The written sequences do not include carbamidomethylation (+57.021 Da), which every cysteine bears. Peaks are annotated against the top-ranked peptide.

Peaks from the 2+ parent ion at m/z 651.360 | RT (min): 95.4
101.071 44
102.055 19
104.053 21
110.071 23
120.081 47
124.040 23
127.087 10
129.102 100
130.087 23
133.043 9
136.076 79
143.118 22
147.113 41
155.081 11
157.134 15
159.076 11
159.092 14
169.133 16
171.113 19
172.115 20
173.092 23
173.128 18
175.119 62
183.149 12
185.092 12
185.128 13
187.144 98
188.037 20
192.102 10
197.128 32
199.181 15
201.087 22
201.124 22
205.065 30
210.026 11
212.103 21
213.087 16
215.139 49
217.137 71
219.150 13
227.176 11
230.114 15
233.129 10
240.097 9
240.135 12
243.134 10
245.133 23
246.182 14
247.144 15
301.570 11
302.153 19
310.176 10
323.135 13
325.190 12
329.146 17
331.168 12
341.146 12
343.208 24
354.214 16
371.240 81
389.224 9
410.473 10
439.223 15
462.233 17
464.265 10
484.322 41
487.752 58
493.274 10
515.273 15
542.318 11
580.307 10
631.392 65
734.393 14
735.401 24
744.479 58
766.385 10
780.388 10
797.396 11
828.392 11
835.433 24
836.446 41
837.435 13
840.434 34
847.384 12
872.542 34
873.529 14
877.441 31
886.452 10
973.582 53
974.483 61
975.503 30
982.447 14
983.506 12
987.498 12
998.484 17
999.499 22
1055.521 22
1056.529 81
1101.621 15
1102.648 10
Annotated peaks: y1 +K = 147.11 | y7 = 780.39 | y8 +P = 877.44 | y8++ = 439.22 | y9 +P = 974.48 | y9++ = 487.75 | b2 +LT = 215.14 | y1-H2O = 129.10 | y1-NH3 = 130.09 | b2-H2O = 197.13 | a2 = 187.14 | int(NLAY) = 462.23 | int(PPNLA) = 493.27 | imm Y = 136.08
Candidate: LTIPPNLAYGDK (90%)
Chemical formula: C60H96N14O18 | Monoisotopic mass: 1300.7027 Da | Cleavages seen: 5 of 11 | Protein match: peptidylprolyl isomerase (DPMN_182444, A0A9D4DE77) | Position in protein: 99-110 | Residues whose order the peaks leave open: L1-T2, N6-D11

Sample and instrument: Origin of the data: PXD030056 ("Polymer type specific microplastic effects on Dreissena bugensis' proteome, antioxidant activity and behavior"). The origin of the sample is Dreissena rostriformis bugensis. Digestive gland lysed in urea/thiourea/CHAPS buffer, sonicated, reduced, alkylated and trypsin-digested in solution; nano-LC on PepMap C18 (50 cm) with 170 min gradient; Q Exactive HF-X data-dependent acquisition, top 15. Protein digestion was performed with trypsin. Instrument = Q Exactive HF-X.